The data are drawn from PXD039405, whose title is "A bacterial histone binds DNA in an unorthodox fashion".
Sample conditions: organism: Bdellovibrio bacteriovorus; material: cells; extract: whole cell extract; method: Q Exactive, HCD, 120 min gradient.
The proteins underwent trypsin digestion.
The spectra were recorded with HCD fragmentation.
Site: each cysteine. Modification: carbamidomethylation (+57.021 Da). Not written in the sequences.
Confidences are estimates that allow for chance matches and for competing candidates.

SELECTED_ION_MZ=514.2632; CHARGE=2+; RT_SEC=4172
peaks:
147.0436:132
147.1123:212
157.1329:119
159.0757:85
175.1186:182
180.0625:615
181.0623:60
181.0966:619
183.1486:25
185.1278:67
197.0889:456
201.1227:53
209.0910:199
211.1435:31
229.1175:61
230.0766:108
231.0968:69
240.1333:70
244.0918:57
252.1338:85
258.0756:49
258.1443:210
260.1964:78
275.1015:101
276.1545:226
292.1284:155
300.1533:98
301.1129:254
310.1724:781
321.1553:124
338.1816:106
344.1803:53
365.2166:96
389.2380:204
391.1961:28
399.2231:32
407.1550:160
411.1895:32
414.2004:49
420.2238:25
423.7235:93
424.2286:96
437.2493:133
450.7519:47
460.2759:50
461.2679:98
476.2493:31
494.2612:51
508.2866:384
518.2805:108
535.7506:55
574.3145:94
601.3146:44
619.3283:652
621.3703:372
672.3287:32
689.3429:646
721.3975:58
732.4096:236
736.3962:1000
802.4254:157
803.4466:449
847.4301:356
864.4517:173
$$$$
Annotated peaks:
y1 +R: 175.1186
y2 +Y: 338.1816
y3 +V: 437.2493
y4 +A: 508.2866
y5 +I: 621.3703
y6 +D: 736.3962
y7 +Q: 864.4517
b2 +YQ: 292.1284
b3 +D: 407.1550
y2-NH3: 321.1553
y3-NH3: 420.2238
y7-NH3: 847.4301
y7-H2O++: 423.7235
b2-NH3: 275.1015
b6-H2O: 672.3287
int(DIA): 300.1533
int(DIAV): 399.2231
y7-H2O++ M+1: 424.2286
Peptide: YQDIAVYR
Posterior probability: 0.99
Other possibilities: none
Molecular formula: C47H70N12O14
Calculated monoisotopic mass: 1026.5134 Da
Precursor mass error: -1.6 ppm
Intensity explained: 31%
Bonds covered: 7 of 7
Protein match: Adenosylhomocysteinase (ahcY, Q6MNC0)
Position in protein: 406-413
Protein's organism: Bdellovibrio bacteriovorus
Neutral mass: 1026.512 Da